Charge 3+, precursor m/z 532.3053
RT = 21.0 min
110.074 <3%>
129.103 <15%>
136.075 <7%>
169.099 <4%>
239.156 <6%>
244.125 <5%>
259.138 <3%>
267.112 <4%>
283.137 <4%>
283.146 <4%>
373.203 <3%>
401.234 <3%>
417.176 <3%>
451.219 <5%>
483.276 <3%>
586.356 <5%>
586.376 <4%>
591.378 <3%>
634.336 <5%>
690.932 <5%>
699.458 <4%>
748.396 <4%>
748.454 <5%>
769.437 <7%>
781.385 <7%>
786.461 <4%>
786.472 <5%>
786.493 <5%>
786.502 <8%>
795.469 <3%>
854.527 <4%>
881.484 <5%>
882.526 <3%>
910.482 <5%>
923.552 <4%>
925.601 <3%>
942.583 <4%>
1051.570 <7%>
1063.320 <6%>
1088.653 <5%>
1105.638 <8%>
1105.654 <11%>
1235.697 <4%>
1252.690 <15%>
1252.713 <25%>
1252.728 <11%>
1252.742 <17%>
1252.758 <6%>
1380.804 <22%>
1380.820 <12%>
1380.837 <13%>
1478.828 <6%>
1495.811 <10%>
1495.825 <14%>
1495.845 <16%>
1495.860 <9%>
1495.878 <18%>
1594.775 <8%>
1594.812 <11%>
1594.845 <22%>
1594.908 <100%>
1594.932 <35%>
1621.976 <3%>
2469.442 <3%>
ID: VDKFYRSLNIRIA (prob. 99%)
Elemental formula: C73H119N21O19; Calculated monoisotopic mass: 1593.8991 Da; Precursor mass error: -3.2 ppm; Intensity explained: 39%; Bond coverage: 8 of 12; From protein: Disintegrin and metalloproteinase domain-containing protein 19 (ADAM19, Q9H013); Protein's organism: Homo sapiens
Matched peaks: 136.075: immonium Y, 586.376: y5, 690.932: y11^2+, 699.458: y6, 748.396: y12^2+, 769.437: y7-NH3, 786.493: y7, 942.583: y8, 1088.653: y9-NH3, 1105.654: y9, 1235.697: y10-NH3, 1252.713: y10, 1380.804: y11, 1478.828: y12-NH3, 1495.845: y12, 1594.908: p

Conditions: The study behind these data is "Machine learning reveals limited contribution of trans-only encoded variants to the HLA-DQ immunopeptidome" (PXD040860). The origin of the sample is Homo sapiens. Sample details: run type: fraction series; strain: IHW09100; material: HLA-homozygous B lymphoblastoid cells; medium: RPMI with 15% fetal bovine serum and sodium pyruvate; extract: HLA-DQ-bound peptides (SPVL3 antibody affinity eluate); fraction: RP-HPLC fraction 21. The samples were not digested with a protease. The data come from TripleTOF 5600.